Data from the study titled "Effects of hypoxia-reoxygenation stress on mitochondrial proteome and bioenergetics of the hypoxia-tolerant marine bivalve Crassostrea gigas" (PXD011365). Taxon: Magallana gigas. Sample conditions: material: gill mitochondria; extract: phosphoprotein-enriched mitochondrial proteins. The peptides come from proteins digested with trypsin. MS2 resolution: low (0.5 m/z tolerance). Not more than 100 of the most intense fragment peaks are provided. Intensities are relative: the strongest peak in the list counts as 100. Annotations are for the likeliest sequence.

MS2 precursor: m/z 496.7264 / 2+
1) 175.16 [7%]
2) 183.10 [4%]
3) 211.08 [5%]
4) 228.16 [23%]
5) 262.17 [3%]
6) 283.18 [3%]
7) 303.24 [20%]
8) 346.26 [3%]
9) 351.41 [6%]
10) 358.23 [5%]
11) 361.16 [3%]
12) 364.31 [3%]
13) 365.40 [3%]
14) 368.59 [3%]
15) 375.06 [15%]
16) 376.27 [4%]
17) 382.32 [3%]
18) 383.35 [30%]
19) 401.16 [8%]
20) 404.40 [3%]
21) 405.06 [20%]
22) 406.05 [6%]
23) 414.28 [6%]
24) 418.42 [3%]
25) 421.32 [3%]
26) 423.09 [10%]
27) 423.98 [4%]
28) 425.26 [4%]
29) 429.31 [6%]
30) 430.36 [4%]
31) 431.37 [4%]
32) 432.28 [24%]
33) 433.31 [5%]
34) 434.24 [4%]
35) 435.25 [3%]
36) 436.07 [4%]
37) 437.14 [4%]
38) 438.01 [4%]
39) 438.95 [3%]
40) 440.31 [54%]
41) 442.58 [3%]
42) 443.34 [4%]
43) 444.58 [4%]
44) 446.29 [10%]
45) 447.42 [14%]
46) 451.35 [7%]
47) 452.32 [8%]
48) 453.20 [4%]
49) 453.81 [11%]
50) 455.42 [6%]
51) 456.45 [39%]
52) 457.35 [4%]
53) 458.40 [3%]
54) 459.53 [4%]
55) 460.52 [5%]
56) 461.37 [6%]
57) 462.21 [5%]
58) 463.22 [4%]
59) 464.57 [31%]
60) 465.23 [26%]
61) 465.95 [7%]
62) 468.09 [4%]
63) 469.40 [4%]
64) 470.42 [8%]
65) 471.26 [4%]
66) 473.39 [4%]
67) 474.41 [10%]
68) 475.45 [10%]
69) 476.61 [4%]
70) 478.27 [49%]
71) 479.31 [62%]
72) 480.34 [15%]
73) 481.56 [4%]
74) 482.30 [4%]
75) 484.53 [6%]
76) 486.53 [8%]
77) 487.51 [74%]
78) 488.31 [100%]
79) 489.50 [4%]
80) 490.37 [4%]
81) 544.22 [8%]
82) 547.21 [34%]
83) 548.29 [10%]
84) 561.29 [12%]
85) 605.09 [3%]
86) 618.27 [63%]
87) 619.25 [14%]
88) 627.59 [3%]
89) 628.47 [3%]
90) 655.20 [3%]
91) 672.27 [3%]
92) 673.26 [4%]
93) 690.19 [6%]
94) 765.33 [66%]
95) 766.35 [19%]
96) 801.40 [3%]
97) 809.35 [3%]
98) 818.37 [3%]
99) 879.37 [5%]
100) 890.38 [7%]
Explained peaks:
487.51	precursor-H2O(2+)
765.33	y6
618.27	y5
440.31	y7(2+)
547.21	y4
383.35	y6(2+)
432.28	y3
228.16	b2
303.24	y2
766.35	y6+i
375.06	b3
619.25	y5+i
561.29	b5
446.29	b4
548.29	y4+i
544.22	b5-NH3
175.16	y1
414.28	y3-H2O
211.08	b2-NH3
879.37	y7
358.23	b3-NH3
433.31	y3+i
673.26	b6-NH3
818.37	b7
672.27	b6-H2O
801.40	b7-NH3
First choice: LNM[Oxidation]ADEQR
How sure: 99%
Next best: -
Error: -1.1 ppm
Matched intensity: 44%
Bonds covered: 7 of 7
Observed mass: 991.438 Da